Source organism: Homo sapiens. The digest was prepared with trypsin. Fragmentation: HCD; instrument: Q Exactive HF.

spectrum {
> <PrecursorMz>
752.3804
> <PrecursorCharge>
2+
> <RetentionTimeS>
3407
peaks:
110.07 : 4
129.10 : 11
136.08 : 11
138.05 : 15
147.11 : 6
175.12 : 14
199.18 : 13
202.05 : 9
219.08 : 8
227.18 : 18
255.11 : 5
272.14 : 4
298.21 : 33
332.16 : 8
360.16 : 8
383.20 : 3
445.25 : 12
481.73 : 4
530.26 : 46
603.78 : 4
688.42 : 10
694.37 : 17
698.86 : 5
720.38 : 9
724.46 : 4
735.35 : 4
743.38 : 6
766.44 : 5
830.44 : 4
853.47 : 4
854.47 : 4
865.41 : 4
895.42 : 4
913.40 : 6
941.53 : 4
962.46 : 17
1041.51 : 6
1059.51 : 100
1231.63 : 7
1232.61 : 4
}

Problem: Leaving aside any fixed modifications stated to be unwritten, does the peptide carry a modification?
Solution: Reportable modification: yes; oxidation on M4 and propionamide on C10.

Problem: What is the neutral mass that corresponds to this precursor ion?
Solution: Using (m/z − 1.00728) × 2, the mass is 1502.746 Da.

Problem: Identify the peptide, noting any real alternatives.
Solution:
* LLAM[Oxidation]PPNETC[Propionamide]TVK (confidence 0.99)

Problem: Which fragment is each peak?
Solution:
y1-18 129.10
y1 147.11
a2 199.18
internal AM[Oxidation] 219.08
b2 227.18
b3 298.21
internal LAM[Oxidation] 332.16
b4 445.25
y8^2+ 481.73
y9^2+ 530.26
y10^2+ 603.78
prec-64^2+ 720.38
prec-18^2+ 743.38
y7 865.41
y8 962.46
y9-18 1041.51
y9 1059.51

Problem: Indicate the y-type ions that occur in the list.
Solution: y1, y7, y8, y9 and y10.

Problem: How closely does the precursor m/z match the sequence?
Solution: m/z calculated: 752.3809. Resulting error: -0.7 ppm.

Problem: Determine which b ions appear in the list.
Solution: b2, b3 and b4.

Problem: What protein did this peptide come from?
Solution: HBS1-like protein (HBS1L, Q9Y450), residues 520 to 532.